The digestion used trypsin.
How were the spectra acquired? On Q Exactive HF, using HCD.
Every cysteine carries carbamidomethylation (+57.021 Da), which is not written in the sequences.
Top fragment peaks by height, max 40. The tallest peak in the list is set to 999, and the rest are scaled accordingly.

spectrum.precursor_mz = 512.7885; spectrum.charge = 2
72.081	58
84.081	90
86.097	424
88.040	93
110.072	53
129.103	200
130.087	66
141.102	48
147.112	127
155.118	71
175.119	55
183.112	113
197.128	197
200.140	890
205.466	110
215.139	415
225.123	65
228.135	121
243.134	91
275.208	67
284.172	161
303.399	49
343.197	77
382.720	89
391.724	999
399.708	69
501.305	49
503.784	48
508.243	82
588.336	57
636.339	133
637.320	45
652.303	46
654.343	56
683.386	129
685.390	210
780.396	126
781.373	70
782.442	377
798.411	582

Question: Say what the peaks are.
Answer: 147.112 -> y1; 275.208 -> y2; 501.305 -> y4; 588.336 -> y5; 685.390 -> y6; 343.197 -> y6^2; 782.442 -> y7; 391.724 -> y7^2; 243.134 -> b2; 129.103 -> y1-H2O; 130.087 -> y1-NH3; 382.720 -> y7-H2O^2; 225.123 -> b2-H2O; 215.139 -> a2; 503.784 -> p-H2O^2; 508.243 -> internal-PPSPE; 636.339 -> internal-PPSPEK; 84.081 -> immonium K-NH3; 86.097 -> immonium L/I

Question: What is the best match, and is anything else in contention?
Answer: ELPPSPEKK
Reliability: firm, 99%
Alternatives: none close